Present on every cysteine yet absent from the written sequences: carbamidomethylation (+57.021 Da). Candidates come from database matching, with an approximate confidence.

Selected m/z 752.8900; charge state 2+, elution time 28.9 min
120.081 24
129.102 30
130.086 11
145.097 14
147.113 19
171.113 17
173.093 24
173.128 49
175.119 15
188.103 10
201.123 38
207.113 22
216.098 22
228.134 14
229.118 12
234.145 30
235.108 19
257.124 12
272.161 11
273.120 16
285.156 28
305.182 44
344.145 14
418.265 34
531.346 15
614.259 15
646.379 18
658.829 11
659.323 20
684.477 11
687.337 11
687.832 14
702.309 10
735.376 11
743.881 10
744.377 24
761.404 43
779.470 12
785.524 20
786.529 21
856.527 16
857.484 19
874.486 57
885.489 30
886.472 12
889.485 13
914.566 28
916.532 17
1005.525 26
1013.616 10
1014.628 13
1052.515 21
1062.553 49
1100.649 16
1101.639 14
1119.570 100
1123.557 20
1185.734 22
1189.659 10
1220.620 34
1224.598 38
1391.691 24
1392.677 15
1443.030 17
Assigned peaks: y1-H2O+ at 129.102; y1-NH3+ at 130.086; y1+ at 147.113; b2+ at 171.113; int. NT-CO at 188.103; int. LD-CO at 201.123; int. NT at 216.098; int. LD at 229.118; y2+ at 234.145; int. LAS at 272.161; int. GNT at 273.120; b3+ at 285.156; y3+ at 305.182; int. LDN[Deamidated] at 344.145; y4+ at 418.265; y5+ at 531.346; b7-NH3+ at 614.259; y6+ at 646.379; y13-H2O++ at 658.829; y13-NH3++ at 659.323; y14-H2O++ at 687.337; y14-NH3++ at 687.832; p-H2O++ at 743.881; b8+ at 744.377; y7+ at 761.404; y8+ at 874.486; y9+ at 1005.525; y10+ at 1062.553; y11+ at 1119.570; y12+ at 1220.620; y14+ at 1391.691
Sequence: IGNTGGMLDN[Deamidated]ILASK (prob. 0.99)
Mods: deamidation on N10; Molecular formula: C63H109N17O23S; Monoisotopic mass: 1503.7603 Da; Precursor error: +3.4 ppm; Protein match: ATP-citrate synthase (ACLY, P53396); Residues: 636-650; Taxon: Homo sapiens; Precursor neutral mass: 1503.765 Da; Order not fixed by the main ion series: none

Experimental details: The sample originates from Homo sapiens. Recorded for this sample: run type: fraction series; strain: HEK293; material: cells; fraction: 13. Proteins were digested with trypsin. Spectra were acquired by HCD fragmentation.